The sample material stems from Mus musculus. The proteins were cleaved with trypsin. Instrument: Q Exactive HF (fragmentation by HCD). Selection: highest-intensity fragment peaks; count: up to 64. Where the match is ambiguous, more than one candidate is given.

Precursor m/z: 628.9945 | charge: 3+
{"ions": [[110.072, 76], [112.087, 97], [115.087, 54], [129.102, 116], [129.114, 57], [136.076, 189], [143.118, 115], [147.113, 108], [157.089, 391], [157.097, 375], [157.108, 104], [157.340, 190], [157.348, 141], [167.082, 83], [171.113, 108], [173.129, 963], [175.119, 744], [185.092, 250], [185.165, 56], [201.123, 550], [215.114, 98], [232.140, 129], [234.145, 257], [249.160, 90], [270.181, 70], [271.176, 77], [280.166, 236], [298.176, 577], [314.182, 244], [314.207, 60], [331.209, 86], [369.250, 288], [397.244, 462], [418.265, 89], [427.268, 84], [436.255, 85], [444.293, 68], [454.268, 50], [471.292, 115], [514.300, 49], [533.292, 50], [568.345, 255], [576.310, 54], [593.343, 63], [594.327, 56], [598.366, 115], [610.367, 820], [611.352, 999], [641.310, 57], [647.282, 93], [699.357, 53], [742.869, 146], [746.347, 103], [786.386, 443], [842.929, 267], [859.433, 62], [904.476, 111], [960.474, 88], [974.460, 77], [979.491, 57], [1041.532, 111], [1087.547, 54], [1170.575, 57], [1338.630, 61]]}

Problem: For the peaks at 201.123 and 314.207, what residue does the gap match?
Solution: It works out to 113.084, which fits leucine or isoleucine (L/I) (residue mass 113.084).

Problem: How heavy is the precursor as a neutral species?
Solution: A neutral mass of 1883.962 Da follows from (m/z − 1.00728) × 3.

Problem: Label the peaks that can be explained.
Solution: y1 +K (147.11); y2 +S (234.15); y4 +AI (418.27); y5 +D (533.29); y9 (904.48); y10 +H (1041.53); y11 +E (1170.58); y13^2 +VQ (699.36); y14^2 +S (742.87); y15^2 +S (786.39); y16^2 +I (842.93); b2 +SL (201.12); b3 +I (314.21); y1-H2O (129.10); y12-NH3^2 (641.31); a2 (173.13); immonium H (110.07)

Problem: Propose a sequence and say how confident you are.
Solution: SLISSVQEHGNSLDAISK
Reliability: 0.99

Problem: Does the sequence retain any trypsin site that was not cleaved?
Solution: Zero.

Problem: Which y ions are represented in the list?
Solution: y1, y2, y4, y5, y9, y10, y11, y13, y14, y15 and y16.

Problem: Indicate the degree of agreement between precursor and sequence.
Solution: By calculation the m/z is 628.9936, which means an error of +1.5 ppm.

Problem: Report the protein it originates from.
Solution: Macrophage scavenger receptor types I and II (Msr1, P30204), residues 165 to 182.